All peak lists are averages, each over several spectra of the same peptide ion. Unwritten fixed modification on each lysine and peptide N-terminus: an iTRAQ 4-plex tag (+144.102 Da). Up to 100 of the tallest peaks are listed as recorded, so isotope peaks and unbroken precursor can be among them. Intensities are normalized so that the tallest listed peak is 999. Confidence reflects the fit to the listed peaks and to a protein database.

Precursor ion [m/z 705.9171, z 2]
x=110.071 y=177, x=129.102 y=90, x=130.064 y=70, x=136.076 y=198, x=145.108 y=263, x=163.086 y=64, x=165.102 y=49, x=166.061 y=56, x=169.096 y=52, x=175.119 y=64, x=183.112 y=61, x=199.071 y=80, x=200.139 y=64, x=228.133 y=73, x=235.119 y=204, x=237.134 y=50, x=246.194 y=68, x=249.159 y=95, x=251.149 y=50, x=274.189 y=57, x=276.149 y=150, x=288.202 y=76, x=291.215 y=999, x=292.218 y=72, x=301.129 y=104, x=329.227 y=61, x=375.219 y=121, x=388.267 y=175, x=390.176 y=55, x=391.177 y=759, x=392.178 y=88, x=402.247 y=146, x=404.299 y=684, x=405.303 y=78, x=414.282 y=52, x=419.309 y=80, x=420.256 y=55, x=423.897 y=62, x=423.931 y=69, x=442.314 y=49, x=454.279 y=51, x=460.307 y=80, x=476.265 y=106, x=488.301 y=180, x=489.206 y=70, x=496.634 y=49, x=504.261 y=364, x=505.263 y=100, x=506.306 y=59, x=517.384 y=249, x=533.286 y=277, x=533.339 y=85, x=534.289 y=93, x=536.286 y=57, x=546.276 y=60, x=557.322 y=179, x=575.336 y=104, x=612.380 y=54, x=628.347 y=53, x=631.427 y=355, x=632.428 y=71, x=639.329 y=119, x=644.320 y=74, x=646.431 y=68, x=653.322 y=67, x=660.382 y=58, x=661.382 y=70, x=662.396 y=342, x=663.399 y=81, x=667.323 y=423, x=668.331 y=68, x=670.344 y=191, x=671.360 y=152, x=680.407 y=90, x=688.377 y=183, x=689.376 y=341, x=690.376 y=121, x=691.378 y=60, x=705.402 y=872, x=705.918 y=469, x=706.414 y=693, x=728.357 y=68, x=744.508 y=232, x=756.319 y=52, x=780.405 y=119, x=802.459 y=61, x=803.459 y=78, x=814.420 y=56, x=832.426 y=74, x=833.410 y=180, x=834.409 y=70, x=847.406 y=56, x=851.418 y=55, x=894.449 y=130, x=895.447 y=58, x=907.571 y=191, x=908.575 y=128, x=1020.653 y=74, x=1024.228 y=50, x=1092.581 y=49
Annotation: {"291.215": "y1", "404.299": "y2", "517.384": "y3", "631.427": "y4", "744.508": "y5", "907.571": "y6", "1020.653": "y7", "276.149": "b1", "391.177": "b2", "504.261": "b3", "667.323": "b4", "780.405": "b5", "894.449": "b6", "274.189": "y1-NH3", "476.265": "a3", "639.329": "a4", "705.918": "precursor²⁺", "200.139": "internal IN-CO", "228.133": "internal IN", "392.178": "internal DIY", "505.263": "internal DIYI", "136.076": "imm(Y)", "145.108": "cleaved tag", "292.218": "y1 M+1", "405.303": "y2 M+1", "632.428": "y4 M+1", "668.331": "b4 M+1", "706.414": "precursor²⁺ M+1", "895.447": "b6 M+1", "908.575": "y6 M+1"}
Top hit: MDIYINILK
Estimated confidence: almost certain
Monoisotopic mass: 1409.8196 Da
Explained intensity: 50%
Bonds covered: 8 of 8
Stretches of unproven order: none

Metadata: The sample under study is from Plasmodium falciparum. Note that fragmentation was by HCD.